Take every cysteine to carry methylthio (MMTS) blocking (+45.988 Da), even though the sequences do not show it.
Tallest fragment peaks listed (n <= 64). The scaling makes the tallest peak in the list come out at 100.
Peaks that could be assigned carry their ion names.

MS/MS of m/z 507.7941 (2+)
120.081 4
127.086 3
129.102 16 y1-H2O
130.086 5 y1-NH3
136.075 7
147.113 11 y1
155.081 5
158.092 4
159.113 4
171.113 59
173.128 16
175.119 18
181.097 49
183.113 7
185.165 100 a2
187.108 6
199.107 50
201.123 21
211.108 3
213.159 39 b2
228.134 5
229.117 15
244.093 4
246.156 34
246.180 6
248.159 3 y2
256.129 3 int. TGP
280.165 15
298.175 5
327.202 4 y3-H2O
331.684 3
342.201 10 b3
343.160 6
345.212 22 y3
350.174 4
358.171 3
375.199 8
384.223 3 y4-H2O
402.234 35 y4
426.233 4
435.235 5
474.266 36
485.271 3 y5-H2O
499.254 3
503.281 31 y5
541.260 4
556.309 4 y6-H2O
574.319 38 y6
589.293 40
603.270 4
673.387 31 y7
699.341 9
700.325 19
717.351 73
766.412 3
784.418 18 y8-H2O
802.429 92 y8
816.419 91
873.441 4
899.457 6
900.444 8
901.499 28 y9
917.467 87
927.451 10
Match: IVEVATGPTK
Confidence: 0.99
Could also be: none in contention
Modifications: none | Molecular formula: C45H79N11O15 | Monoisotopic mass: 1013.5757 Da | Explained intensity: 39% | Backbone bonds with an ion: 9 of 9 | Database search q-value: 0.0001 | Neutral mass: 1013.574 Da | Residues the ladder does not order: none

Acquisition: The material is from Marchantia polymorpha. Proteolysis: trypsin. Spectra from Orbitrap Exploris 480, fragmentation method HCD.